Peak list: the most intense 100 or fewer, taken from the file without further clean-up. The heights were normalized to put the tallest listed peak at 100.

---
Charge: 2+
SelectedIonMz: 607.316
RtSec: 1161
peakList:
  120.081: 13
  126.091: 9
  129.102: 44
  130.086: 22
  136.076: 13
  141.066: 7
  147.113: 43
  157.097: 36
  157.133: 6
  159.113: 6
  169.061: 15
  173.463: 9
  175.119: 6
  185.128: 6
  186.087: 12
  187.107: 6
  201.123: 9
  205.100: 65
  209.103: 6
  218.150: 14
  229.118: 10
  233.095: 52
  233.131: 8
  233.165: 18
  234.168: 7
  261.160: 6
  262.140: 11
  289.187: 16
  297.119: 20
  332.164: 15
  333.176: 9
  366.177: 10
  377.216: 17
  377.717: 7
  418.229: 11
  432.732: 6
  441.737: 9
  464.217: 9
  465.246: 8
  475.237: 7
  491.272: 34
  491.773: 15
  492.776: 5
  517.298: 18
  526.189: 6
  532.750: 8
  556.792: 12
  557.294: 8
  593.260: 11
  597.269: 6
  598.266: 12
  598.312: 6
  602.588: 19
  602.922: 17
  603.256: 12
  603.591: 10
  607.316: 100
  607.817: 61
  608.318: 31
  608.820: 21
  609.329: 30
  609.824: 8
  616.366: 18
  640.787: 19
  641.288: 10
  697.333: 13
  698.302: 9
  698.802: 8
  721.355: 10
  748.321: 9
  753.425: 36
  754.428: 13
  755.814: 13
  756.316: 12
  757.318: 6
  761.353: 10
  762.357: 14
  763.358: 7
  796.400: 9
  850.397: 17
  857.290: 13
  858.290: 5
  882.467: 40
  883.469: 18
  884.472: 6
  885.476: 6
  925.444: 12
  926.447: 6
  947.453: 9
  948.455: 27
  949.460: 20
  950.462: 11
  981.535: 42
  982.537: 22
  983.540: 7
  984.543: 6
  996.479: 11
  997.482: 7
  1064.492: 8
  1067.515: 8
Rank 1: TMVEHVVEAAK, probability 99%
PTMs: none
Chemical formula: C52H88N14O17S
Monoisotopic mass: 1212.6173 Da
Explained intensity: 61%
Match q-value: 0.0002
Observed mass: 1212.617 Da
Marked peaks: 147.113 (y1 +K), 218.150 (y2 +A), 289.187 (y3 +A), 418.229 (y4 +E), 517.298 (y5 +V), 616.366 (y6 +V), 753.425 (y7 +H), 377.216 (y7++), 882.467 (y8 +E), 441.737 (y8++), 981.535 (y9 +V), 491.272 (y9++), 556.792 (y10++ +M), 233.095 (b2 +TM), 332.164 (b3 +V), 598.266 (b5 +EH), 697.333 (b6 +V), 796.400 (b7 +V), 925.444 (b8 +E), 996.479 (b9 +A), 1067.515 (b10 +A), 129.102 (y1-H2O), 130.086 (y1-NH3), 201.123 (y2-NH3), 432.732 (y8-H2O++), 205.100 (a2), 598.312 (precursor-H2O++), 607.316 (precursor++), 229.118 (internal VE), 366.177 (internal VEH), 465.246 (internal VEHV), 377.717 (y7++ iso1), 491.773 (y9++ iso1), 557.294 (y10++ iso1), 607.817 (precursor++ iso1), 608.318 (precursor++ iso2), 608.820 (precursor++ iso3), 754.428 (y7 iso1), 883.469 (y8 iso1), 884.472 (y8 iso2), 885.476 (y8 iso3), 926.447 (b8 iso1), 982.537 (y9 iso1), 983.540 (y9 iso2), 984.543 (y9 iso3), 997.482 (b9 iso1)

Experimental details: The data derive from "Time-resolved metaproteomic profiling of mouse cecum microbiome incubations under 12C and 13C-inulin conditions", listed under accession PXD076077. Enzymatic digestion was performed using trypsin. How were the spectra acquired? On Orbitrap Fusion, using HCD.